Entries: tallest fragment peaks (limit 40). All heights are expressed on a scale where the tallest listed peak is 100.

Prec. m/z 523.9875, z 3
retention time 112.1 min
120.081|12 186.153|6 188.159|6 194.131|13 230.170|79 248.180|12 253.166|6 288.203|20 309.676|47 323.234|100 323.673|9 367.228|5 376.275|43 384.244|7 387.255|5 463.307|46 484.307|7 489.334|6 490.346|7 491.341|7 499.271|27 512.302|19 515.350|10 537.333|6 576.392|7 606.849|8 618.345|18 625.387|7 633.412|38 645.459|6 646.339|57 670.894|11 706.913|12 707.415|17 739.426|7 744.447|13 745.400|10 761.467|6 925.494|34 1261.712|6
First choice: [TMT6plex]-PGQLNADLRK[TMT6plex], 0.99
PTMs: a TMT 6/10/11-plex tag on the N-terminus and a TMT 6/10/11-plex tag on K10
Calculated monoisotopic mass: 1568.9404 Da
Cleavages seen: 6 of 9
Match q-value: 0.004
Stretches of unproven order: P1-G2, A6-D7, L8-R9
Peak labels: 376.275 y1 | 645.459 y3 | 323.234 y3 2+ | 384.244 b2 | 512.302 b3 | 625.387 b4 | 739.426 b5 | 925.494 b7 | 515.350 y2-NH3 | 484.307 a3 | 230.170 tag ion

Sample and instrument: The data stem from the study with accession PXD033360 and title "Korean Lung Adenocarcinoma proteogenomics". Source species: Homo sapiens. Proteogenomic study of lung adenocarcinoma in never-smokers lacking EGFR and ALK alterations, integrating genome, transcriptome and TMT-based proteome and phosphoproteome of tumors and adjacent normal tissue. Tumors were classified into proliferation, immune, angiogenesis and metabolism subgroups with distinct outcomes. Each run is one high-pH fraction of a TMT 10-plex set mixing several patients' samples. Experimental condition: material: lung tissue; clinical group: never-smoker lung adenocarcinoma without EGFR or ALK alteration; extract: tryptic peptides, high-pH reversed-phase fraction, global proteome; fraction: 8. Proteins were digested with trypsin. Instrument used: Q Exactive. Fragmentation used: HCD.